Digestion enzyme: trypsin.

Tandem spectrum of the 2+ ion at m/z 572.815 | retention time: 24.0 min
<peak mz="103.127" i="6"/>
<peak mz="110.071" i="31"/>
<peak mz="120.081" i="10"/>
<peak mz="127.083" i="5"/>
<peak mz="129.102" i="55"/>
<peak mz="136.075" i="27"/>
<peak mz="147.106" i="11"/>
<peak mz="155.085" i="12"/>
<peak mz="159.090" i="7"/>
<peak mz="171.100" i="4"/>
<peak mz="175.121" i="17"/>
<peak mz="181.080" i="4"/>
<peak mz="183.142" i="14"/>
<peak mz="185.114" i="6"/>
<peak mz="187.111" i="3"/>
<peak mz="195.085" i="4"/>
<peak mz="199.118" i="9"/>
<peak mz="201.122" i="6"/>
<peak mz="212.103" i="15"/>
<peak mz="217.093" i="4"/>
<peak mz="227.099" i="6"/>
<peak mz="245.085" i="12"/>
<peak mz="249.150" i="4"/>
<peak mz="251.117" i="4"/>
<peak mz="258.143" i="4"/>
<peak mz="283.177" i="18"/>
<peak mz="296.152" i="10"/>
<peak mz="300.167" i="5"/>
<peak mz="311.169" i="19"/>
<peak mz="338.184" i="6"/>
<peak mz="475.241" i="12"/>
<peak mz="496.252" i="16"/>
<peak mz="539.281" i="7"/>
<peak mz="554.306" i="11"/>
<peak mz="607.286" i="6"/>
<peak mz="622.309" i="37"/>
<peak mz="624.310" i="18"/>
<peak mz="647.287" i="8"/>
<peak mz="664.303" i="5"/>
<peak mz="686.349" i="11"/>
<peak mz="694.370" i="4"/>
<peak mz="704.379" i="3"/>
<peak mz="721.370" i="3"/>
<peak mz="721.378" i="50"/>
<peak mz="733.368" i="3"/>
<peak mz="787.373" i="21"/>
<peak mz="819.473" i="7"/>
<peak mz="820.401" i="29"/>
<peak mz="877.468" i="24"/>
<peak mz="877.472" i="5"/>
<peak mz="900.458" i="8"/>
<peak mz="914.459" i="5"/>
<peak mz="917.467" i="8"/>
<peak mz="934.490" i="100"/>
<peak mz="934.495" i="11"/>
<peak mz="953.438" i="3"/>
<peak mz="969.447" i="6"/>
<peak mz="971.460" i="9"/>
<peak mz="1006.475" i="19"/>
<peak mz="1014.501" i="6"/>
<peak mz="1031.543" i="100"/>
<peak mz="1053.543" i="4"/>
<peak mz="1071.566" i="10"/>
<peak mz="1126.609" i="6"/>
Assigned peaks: {"175.121": "y1 +R", "338.184": "y2 +Y", "475.241": "y3 +H", "622.309": "y4 +F", "721.378": "y5 +V", "877.468": "y7 +GV", "934.490": "y8 +G", "1031.543": "y9 +P", "917.467": "y8-NH3", "212.103": "PGG internal", "311.169": "PGGV internal", "110.071": "immonium H", "120.081": "immonium F", "136.075": "immonium Y"}
Candidates:
* LPGGVVFHYR (confidence 99%)
Modified residues: none; Theoretical neutral mass: 1143.6189 Da; Explained intensity: 50%; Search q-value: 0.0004